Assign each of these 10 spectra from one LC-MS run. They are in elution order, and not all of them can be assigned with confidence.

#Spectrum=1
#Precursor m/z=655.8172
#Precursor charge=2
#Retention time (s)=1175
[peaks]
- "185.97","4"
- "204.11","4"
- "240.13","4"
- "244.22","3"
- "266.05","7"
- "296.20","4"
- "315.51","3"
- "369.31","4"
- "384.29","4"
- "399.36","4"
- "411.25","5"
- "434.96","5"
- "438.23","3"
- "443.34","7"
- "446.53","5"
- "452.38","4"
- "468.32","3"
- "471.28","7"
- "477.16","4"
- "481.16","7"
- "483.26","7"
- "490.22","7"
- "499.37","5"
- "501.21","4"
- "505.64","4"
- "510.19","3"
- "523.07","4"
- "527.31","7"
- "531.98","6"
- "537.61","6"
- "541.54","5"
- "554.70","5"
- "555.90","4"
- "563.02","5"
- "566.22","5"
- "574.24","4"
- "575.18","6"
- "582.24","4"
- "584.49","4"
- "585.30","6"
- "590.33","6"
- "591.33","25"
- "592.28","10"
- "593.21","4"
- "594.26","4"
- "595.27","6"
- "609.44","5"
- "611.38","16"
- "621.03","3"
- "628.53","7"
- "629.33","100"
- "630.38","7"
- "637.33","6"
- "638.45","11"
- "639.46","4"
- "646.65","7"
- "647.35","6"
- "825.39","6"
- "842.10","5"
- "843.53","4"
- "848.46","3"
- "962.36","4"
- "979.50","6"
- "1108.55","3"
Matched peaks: 204.11 (y(2)) | 266.05 (b(2)) | 591.33 (y(5)) | 848.46 (b(7)) | 962.36 (b(8)-NH3) | 979.50 (b(8))
Proposed sequence: HQKPTQQMQQG (prob. 99%)
Calculated monoisotopic mass: 1309.6197 Da
Matched intensity: 11%

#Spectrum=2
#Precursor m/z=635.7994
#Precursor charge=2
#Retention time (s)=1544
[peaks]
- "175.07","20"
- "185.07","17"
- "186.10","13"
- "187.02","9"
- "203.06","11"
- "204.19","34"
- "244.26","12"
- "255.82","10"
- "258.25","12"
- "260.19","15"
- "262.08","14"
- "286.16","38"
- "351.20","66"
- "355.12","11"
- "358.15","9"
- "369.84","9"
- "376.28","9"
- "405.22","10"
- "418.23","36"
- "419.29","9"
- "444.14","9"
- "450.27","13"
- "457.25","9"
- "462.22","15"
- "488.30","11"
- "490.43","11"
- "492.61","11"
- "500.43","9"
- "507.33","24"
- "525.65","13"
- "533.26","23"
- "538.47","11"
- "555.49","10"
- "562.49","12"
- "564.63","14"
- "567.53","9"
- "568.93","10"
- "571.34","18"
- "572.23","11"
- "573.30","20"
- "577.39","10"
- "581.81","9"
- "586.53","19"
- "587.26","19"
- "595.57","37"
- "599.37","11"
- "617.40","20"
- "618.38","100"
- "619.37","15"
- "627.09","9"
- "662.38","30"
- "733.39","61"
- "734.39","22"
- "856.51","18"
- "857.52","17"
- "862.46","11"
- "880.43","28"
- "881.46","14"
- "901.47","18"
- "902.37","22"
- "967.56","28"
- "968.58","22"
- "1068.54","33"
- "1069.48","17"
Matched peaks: 175.07 (y(1) or a(2)) | 185.07 (b(2)-H2O) | 203.06 (b(2)) | 286.16 (b(3)-H2O) | 418.23 (y(4)) | 419.29 (y(4) 13C) | 533.26 (y(5)) | 627.09 (precursor-H2O 2+) | 662.38 (y(6)) | 733.39 (y(7)) | 734.39 (y(7) 13C) | 862.46 (y(8)-H2O) | 880.43 (y(8)) | 881.46 (y(8) 13C) | 967.56 (y(9)) | 968.58 (y(9) 13C) | 1068.54 (y(10)) | 1069.48 (y(10) 13C)
Proposed sequence: TTTSFAEN(deam)GSVR (prob. 98%)
Calculated monoisotopic mass: 1269.5837 Da
Matched intensity: 35%

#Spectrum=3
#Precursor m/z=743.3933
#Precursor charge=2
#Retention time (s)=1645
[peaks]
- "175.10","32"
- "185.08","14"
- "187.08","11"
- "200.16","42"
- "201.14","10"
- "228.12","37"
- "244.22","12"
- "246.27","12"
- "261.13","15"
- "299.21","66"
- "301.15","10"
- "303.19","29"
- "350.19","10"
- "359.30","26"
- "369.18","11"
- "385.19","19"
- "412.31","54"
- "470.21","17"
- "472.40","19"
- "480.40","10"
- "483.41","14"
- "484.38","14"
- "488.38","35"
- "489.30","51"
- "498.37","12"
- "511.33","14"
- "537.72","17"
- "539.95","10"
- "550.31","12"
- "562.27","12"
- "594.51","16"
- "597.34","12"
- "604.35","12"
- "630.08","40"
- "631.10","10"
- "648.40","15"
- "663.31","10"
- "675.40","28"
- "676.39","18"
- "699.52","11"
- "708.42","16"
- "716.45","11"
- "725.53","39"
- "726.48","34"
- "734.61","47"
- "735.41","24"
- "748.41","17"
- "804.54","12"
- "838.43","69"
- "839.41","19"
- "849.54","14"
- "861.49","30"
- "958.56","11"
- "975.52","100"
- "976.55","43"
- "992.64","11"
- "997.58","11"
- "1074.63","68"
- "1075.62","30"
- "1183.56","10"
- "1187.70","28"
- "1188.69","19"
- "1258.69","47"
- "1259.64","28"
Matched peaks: 175.10 (y(1)) | 200.16 (a(2)) | 228.12 (b(2)) | 299.21 (b(3)) | 303.19 (y(2)) | 412.31 (b(4)) | 483.41 (a(5)) | 488.38 (y(8) 2+) | 489.30 (y(4)) | 511.33 (b(5)) | 537.72 (y(9) 2+) | 594.51 (y(10) 2+) | 604.35 (y(5)) | 630.08 (y(11) 2+) | 648.40 (b(6)) | 675.40 (y(6)) | 734.61 (precursor-H2O 2+) | 838.43 (y(7)) | 839.41 (y(7) 13C) | 975.52 (y(8)) | 976.55 (y(8) 13C) | 997.58 (b(9)) | 1074.63 (y(9)) | 1075.62 (y(9) 13C) | 1183.56 (b(11)) | 1187.70 (y(10)) | 1188.69 (y(10) 13C) | 1258.69 (y(11)) | 1259.64 (y(11) 13C)
Proposed sequence: NIALVHYADGEKR (prob. 99%)
Calculated monoisotopic mass: 1484.7736 Da
Matched intensity: 66%

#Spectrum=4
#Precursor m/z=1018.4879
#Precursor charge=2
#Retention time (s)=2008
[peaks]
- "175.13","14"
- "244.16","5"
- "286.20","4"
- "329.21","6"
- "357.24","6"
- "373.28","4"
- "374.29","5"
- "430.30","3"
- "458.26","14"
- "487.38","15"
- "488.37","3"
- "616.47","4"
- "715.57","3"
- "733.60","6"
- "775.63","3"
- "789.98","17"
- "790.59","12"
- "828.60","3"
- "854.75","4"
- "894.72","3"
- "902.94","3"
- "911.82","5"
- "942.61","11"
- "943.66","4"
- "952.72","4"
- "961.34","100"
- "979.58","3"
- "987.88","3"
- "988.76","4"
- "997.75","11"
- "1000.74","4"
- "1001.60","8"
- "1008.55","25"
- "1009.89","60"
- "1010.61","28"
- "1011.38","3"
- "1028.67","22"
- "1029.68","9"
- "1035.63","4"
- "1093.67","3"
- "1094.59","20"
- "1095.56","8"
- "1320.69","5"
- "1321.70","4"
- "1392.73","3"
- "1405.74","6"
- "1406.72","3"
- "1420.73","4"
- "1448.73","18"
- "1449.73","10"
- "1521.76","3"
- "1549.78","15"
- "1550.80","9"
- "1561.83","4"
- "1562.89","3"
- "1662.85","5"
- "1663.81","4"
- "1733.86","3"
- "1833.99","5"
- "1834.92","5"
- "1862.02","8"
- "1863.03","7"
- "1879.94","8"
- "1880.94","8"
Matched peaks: 175.13 (y(1)) | 286.20 (y(3)-NH3) | 329.21 (b(3)) | 357.24 (y(4)-NH3) | 374.29 (y(4)) | 430.30 (a(4)) | 458.26 (b(4)) | 487.38 (y(5)) | 488.37 (y(5) 13C) | 616.47 (y(6)) | 715.57 (y(7)) | 733.60 (y(14) 2+) | 789.98 (y(15) 2+) | 828.60 (y(8)) | 961.34 (y(18) 2+) | 1009.89 (precursor-H2O 2+) | 1320.69 (y(12)-NH3) | 1392.73 (a(13)) | 1420.73 (b(13)) | 1448.73 (y(14)-NH3) | 1449.73 (y(14)-NH3 13C) | 1521.76 (a(14)) | 1549.78 (b(14)) | 1550.80 (b(14) 13C) | 1561.83 (y(15)-NH3) | 1562.89 (y(15)-NH3 13C) | 1662.85 (b(15)) | 1663.81 (b(15) 13C) | 1733.86 (b(16)) | 1833.99 (a(18)) | 1862.02 (b(18)) | 1863.03 (b(18) 13C)
Proposed sequence: DVNEIGACRM(ox)CLVEIAGAR (prob. 99%)
Calculated monoisotopic mass: 2034.9649 Da
Matched intensity: 60%

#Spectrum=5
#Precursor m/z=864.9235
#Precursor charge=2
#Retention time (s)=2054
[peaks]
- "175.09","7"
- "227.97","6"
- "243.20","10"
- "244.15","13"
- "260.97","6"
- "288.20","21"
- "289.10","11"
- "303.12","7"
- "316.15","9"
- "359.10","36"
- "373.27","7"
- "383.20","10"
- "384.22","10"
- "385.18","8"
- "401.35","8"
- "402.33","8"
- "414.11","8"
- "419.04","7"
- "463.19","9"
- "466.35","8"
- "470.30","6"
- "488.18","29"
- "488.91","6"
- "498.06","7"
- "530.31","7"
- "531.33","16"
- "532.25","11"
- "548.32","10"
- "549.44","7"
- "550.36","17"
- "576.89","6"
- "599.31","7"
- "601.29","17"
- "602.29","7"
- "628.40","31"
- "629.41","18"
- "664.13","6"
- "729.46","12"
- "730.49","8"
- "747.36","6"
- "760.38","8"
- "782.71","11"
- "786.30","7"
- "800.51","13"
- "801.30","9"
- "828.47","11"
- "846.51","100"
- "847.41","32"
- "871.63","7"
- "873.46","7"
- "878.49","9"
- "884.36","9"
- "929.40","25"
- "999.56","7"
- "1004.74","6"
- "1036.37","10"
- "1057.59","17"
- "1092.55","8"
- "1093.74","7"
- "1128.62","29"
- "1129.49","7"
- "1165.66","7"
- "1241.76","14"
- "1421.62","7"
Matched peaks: 175.09 (y(1)) | 227.97 (b(2)-H2O) | 288.20 (y(2)) | 359.10 (b(3)) | 470.30 (b(4)-H2O) | 488.18 (b(4)) | 531.33 (y(4)) | 601.29 (b(5)) | 602.29 (b(5) 13C) | 628.40 (y(5)) | 729.46 (y(6)) | 800.51 (y(7)) | 929.40 (b(8) or y(8)) | 1057.59 (y(9)) | 1128.62 (y(10)) | 1129.49 (y(10) 13C) | 1241.76 (y(11))
Proposed sequence: (carb)-SDIEIAQEATPQDIR (prob. 90%)
Calculated monoisotopic mass: 1727.8326 Da
Matched intensity: 36%

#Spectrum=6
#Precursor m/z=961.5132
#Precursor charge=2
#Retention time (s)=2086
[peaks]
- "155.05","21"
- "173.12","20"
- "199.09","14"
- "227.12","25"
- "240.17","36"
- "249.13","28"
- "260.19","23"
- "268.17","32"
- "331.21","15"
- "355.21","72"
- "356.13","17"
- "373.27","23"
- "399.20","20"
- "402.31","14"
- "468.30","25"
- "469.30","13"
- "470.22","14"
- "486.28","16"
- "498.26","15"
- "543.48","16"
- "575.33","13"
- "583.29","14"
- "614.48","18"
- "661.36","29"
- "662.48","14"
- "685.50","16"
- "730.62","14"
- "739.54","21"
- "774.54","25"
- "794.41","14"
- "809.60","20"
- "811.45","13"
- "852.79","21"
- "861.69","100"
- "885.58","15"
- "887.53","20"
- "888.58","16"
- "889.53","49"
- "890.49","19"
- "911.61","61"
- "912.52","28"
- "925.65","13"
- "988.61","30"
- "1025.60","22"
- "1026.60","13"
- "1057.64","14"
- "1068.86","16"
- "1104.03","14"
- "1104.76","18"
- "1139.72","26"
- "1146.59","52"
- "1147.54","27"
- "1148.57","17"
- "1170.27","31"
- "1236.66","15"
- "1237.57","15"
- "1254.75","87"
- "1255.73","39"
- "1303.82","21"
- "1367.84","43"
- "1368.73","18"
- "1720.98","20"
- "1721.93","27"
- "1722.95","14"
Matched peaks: 173.12 (a(2)) | 260.19 (y(2)) | 355.21 (y(3)-H2O) | 356.13 (y(3)-H2O 13C) | 373.27 (y(3)) | 399.20 (a(4)) | 468.30 (y(4)-H2O) | 486.28 (y(4)) | 543.48 (y(5)) | 614.48 (y(6)) | 685.50 (y(7)) | 861.69 (y(16) 2+) | 911.61 (y(9)) | 912.52 (y(9) 13C) | 1025.60 (y(10)) | 1026.60 (y(10) 13C) | 1139.72 (y(11)) | 1236.66 (y(12)-H2O) | 1237.57 (b(11)) | 1254.75 (y(12)) | 1255.73 (y(12) 13C) | 1367.84 (y(13)) | 1368.73 (y(13) 13C) | 1721.93 (y(16)) | 1722.95 (y(16) 13C)
Proposed sequence: TVPEQLN(deam)NNPEAAGIILK (prob. 85%) / TVPEQLNN(deam)NPEAAGIILK (prob. 5%) / TVPEQLNNN(deam)PEAAGIILK (prob. 5%)
Calculated monoisotopic mass: 1921.0157 Da
Matched intensity: 49%

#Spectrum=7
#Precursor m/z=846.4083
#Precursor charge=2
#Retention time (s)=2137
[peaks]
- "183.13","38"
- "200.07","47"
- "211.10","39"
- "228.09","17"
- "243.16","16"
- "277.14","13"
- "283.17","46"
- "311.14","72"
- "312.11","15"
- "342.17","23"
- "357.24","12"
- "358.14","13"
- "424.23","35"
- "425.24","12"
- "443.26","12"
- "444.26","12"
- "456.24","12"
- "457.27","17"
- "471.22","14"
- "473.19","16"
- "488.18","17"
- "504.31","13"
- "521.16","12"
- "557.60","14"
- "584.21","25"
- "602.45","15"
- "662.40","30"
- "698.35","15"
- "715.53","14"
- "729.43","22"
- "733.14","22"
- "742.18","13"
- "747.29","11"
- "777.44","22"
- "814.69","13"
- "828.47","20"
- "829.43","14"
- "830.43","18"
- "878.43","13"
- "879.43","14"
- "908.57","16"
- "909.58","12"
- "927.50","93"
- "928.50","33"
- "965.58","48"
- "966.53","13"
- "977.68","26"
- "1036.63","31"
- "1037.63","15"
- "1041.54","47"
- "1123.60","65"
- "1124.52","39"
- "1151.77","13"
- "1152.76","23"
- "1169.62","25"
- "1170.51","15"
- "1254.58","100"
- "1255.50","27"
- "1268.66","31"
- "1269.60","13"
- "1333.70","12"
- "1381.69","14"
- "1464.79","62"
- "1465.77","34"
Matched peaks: 211.10 (b(2)-NH3) | 228.09 (b(2)) | 444.26 (y(4)-H2O) | 662.40 (y(6)) | 733.14 (y(14) 2+) | 777.44 (y(7)) | 908.57 (y(8)) | 909.58 (y(8) 13C) | 965.58 (y(9)) | 966.53 (y(9) 13C) | 1036.63 (y(10)) | 1037.63 (y(10) 13C) | 1123.60 (y(11)) | 1124.52 (y(11) 13C) | 1254.58 (y(12)) | 1255.50 (y(12) 13C) | 1464.79 (y(14)) | 1465.77 (y(14) 13C)
Proposed sequence: NIPIMSAGMDTVTEGR (prob. 99%)
Calculated monoisotopic mass: 1690.8018 Da
Matched intensity: 37%

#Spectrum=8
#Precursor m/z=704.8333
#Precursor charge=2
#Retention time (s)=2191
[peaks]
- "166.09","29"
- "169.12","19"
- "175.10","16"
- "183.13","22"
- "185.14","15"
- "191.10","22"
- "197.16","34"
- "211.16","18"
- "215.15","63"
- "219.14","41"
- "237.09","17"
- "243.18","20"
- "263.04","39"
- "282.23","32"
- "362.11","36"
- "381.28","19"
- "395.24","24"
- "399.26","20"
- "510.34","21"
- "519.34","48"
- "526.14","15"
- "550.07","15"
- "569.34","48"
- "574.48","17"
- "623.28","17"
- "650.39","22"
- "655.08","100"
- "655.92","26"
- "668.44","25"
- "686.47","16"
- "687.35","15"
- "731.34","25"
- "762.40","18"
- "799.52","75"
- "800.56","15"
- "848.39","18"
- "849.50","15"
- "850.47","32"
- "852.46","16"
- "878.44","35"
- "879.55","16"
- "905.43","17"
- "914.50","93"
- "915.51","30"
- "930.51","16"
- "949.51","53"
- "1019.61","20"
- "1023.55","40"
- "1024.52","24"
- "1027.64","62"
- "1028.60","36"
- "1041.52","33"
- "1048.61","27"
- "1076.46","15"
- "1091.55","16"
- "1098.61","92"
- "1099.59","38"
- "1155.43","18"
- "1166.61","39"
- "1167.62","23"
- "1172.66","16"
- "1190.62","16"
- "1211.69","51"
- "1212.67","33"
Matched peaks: 166.09 (y(1)) | 215.15 (a(2)) | 219.14 (y(2)-H2O) | 237.09 (y(2)) | 243.18 (b(2)) | 762.40 (y(7)) | 1023.55 (b(10)-H2O) | 1024.52 (b(10)-H2O 13C) | 1041.52 (b(10)) | 1166.61 (y(11)) | 1167.62 (y(11) 13C) | 1172.66 (b(11))
Proposed sequence: EIAGYIHEGAMAF (prob. 60%)

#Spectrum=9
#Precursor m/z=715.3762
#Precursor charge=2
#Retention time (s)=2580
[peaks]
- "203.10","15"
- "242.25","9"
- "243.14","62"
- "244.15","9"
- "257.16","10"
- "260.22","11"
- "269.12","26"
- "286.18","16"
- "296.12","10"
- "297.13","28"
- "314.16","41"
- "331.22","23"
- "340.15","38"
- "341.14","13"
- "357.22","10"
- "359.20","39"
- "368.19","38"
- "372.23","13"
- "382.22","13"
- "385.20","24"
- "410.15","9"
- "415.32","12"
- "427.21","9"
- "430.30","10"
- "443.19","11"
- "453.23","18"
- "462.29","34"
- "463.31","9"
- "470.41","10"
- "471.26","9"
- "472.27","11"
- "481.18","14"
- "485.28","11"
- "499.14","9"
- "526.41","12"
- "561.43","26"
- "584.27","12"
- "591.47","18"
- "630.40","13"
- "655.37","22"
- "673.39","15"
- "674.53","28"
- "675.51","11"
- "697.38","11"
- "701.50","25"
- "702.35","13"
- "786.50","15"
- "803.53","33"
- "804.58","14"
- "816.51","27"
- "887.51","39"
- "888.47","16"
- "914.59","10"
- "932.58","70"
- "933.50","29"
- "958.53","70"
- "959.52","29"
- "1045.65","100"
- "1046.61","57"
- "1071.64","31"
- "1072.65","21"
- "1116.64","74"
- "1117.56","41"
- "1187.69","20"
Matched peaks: 203.10 (a(2)) | 331.22 (a(3)) | 359.20 (b(3) or y(3)) | 430.30 (y(4)) | 472.27 (b(4)) | 526.41 (b(5)-NH3) | 630.40 (y(6)) | 701.50 (y(7)) | 702.35 (y(7) 13C) | 816.51 (y(8)) | 887.51 (y(9)) | 888.47 (y(9) 13C) | 958.53 (y(10)) | 959.52 (y(10) 13C) | 1071.64 (y(11)) | 1072.65 (y(11) 13C)
Proposed sequence: MVQIAADAAEAAIR (prob. 99%)
Calculated monoisotopic mass: 1428.7395 Da
Matched intensity: 26%

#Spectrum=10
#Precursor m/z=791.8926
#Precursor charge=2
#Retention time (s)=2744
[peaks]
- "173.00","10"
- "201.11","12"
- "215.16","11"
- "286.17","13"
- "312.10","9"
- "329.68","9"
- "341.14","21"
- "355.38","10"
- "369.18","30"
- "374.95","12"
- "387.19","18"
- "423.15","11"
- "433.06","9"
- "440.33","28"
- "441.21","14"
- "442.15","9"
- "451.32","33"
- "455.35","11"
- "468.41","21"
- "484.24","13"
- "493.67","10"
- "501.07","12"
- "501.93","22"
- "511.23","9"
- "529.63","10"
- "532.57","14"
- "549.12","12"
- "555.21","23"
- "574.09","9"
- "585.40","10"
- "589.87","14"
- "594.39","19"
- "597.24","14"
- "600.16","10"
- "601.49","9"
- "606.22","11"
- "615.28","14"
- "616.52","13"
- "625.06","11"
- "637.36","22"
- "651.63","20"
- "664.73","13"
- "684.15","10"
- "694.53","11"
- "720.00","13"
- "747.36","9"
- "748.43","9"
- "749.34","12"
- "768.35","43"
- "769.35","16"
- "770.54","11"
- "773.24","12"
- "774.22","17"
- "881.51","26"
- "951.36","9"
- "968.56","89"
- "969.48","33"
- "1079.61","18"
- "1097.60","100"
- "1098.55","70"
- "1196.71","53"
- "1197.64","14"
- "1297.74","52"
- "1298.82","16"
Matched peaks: 173.00 (b(2)) | 286.17 (b(3)) | 369.18 (b(4)-H2O) | 387.19 (b(4)) | 451.32 (y(3)) | 597.24 (b(6)-H2O) | 615.28 (b(6)) | 637.36 (y(5)) | 768.35 (y(6)) | 769.35 (y(6) 13C) | 881.51 (y(7)) | 968.56 (y(8)) | 969.48 (y(8) 13C) | 1079.61 (y(9)-H2O) | 1097.60 (y(9)) | 1098.55 (y(9) 13C) | 1196.71 (y(10)) | 1197.64 (y(10) 13C) | 1297.74 (y(11)) | 1298.82 (y(11) 13C)
Proposed sequence: N(deam)GLTVESIMADYLR (prob. 99%)
Calculated monoisotopic mass: 1581.7709 Da
Matched intensity: 55%

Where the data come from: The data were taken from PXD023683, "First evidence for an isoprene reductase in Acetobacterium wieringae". Sample details: organism: enrichment culture (Acetobacterium wieringae and Comamonas sp.); material: cells; medium: H2/bicarbonate minimal medium; treatment: isoprene; time: 10 days. Enzyme: trypsin. Which instrument and fragmentation? Orbitrap Fusion Lumos and HCD. MS2 resolution: low (0.5 m/z tolerance).